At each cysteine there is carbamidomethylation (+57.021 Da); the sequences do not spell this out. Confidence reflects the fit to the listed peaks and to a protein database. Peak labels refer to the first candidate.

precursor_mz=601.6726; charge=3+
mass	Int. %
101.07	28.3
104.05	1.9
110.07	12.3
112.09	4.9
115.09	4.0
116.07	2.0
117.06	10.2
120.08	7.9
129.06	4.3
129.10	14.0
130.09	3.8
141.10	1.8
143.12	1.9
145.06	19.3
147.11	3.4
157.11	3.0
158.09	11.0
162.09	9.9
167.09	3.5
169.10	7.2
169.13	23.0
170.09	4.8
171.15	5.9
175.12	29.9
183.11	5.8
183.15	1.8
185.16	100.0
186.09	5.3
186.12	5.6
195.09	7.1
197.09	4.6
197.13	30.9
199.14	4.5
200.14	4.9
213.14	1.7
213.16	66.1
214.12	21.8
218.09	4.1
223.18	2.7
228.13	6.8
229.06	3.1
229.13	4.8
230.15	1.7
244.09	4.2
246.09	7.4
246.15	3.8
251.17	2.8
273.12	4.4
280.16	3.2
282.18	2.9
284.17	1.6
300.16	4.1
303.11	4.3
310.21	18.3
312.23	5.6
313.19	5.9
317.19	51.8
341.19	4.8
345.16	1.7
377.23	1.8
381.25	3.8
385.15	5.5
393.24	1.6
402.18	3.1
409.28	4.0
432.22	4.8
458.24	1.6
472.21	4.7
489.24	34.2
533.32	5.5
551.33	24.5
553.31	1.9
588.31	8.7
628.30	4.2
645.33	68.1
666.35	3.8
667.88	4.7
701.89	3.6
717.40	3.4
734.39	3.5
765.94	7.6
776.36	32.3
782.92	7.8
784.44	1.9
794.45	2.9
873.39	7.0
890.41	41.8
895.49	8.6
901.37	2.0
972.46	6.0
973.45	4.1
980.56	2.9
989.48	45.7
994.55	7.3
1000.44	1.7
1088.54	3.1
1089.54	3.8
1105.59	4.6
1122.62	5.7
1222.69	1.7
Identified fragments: y(1) = 147.11, y(2) = 284.17, y(3) = 341.19, y(5) = 551.33, y(6) = 666.35, y(7) = 794.45, y(8) = 895.49, y(9) = 994.55, y(10) = 1122.62, y(12)++ = 667.88, y(14)++ = 765.94, b(2) = 145.06, b(3) = 273.12, y(1)-H2O = 129.10, y(1)-NH3 = 130.09, y(10)-NH3 = 1105.59, y(10)-NH3++ = 553.31, a(2) = 117.06, imm(Q) = 101.07, imm(H) = 110.07
Putative IDs:
* SGQPVLVQVTKDPIGHK (confidence 0.90)
PTMs: none; Calculated monoisotopic mass: 1802.0050 Da; Precursor mass error: -5.0 ppm; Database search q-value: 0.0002; Species: Streptomyces coelicolor; Observed mass: 1801.996 Da
Another precursor seems to contribute: IVVNMGVGDAAR/2 at m/z 601.32, with y(1) = 175.12, b(2) = 213.16, y(2) = 246.15, b(3) = 312.23, y(3) = 317.19, y(4) = 432.22, y(5) = 489.24, y(6) = 588.31, y(7) = 645.33, y(8) = 776.36, y(9) = 890.41, y(10) = 989.48, y(11) = 1088.54

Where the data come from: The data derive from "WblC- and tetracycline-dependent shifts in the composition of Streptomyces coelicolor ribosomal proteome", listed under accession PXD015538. Taxonomy: Streptomyces coelicolor A3(2). Sample conditions: strain: A3(2); material: 70S ribosome fraction; genotype: wild type; treatment: untreated. Enzymatic digestion was performed using trypsin. MS2 spectra: HCD, acquired on Q Exactive.